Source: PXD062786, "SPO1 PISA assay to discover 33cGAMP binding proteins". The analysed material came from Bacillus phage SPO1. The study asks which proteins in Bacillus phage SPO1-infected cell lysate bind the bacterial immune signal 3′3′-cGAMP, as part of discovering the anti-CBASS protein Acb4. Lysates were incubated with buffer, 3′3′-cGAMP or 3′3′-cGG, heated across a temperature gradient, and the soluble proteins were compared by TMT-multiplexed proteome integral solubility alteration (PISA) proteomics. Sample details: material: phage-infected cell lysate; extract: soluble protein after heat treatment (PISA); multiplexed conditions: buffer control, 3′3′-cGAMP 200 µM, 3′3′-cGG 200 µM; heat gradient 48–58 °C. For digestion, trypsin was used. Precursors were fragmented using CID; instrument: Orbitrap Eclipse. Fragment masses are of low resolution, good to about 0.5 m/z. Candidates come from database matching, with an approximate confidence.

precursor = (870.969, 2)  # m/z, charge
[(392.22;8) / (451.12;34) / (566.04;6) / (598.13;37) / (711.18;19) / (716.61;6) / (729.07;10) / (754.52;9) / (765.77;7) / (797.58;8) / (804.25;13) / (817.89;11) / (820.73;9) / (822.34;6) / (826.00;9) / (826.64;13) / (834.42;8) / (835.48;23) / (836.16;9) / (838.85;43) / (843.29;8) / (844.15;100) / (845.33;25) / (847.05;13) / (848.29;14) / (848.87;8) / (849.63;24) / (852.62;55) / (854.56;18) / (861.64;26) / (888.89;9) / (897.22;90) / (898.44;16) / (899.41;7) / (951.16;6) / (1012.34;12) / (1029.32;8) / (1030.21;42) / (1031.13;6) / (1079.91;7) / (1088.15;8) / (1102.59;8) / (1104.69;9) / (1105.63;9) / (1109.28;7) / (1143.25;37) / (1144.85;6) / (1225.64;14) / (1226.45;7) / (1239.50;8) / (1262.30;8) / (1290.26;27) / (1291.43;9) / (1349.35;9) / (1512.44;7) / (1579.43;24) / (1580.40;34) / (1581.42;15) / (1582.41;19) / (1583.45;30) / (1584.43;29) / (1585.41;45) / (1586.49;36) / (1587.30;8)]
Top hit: (+304.21)-SSSYDGEIFK(+304.21)
Confidence: 0.99
Also possible: none in contention
Modified residues: a TMTpro tag on the N-terminus and a TMTpro tag on K10; Intensity explained: 42%; Bond coverage: 7 of 9; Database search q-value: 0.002; Measured neutral mass: 1739.923 Da; Specificity: one end was not made by the enzyme; Residues whose order the peaks leave open: G6-E7
Ion assignments: {"y1": 451.12, "b3": 566.04, "y2": 598.13, "y3": 711.18, "b4": 729.07, "y4-H2O": 822.34, "b5": 844.15, "b5 isotope": 845.33, "p-H2O^2": 861.64, "y5": 897.22, "y6": 1012.34, "b7": 1030.21, "b7 isotope": 1031.13, "b8": 1143.25, "y8 or a9": 1262.30, "b9": 1290.26, "b9 isotope": 1291.43, "y9": 1349.35}